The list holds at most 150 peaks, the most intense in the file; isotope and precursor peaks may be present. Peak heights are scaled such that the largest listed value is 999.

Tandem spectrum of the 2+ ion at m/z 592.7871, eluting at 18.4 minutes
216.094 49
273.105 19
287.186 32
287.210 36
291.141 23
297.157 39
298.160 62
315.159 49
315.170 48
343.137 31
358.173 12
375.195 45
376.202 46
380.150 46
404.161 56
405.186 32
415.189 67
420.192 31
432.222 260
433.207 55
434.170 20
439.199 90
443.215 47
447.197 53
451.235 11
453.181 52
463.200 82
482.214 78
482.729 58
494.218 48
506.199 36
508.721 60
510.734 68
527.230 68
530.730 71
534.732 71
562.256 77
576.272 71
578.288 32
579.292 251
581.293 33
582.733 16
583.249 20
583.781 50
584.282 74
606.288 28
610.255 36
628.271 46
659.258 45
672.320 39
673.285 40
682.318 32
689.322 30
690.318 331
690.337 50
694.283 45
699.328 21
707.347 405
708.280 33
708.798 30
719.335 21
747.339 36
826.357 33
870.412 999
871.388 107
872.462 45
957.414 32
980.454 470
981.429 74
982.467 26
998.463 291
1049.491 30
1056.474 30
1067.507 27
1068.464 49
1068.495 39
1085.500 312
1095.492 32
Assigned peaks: 375.195 -> y3 | 432.222 -> y4 | 579.292 -> y5 | 707.347 -> y6 | 870.412 -> y7 | 998.463 -> y8 | 1085.500 -> y9 | 315.170 -> b3 | 606.288 -> b5 | 358.173 -> y3-NH3 | 415.189 -> y4-NH3 | 562.256 -> y5-NH3 | 690.318 -> y6-NH3 | 981.429 -> y8-NH3 | 1067.507 -> y9-H2O | 1068.464 -> y9-NH3 | 534.732 -> y9-NH3^2 | 297.157 -> b3-H2O | 583.781 -> precursor-H2O^2 | 584.282 -> precursor-NH3^2 | 439.199 -> internal-YQF | 447.197 -> internal-QFGN
Proposed peptides:
1. VSQYQFGNNK 99%
Modified residues: none | Chemical formula: C52H77N15O17 | Monoisotopic mass: 1183.5622 Da | Error: -2.1 ppm | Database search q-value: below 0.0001 | Measured neutral mass: 1183.560 Da

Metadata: Material from Flavobacterium johnsoniae was analysed. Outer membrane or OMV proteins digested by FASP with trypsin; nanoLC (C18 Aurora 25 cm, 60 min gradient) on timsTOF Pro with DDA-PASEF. The sample: medium: CYE medium. Digestion: trypsin. Spectra from timsTOF Pro.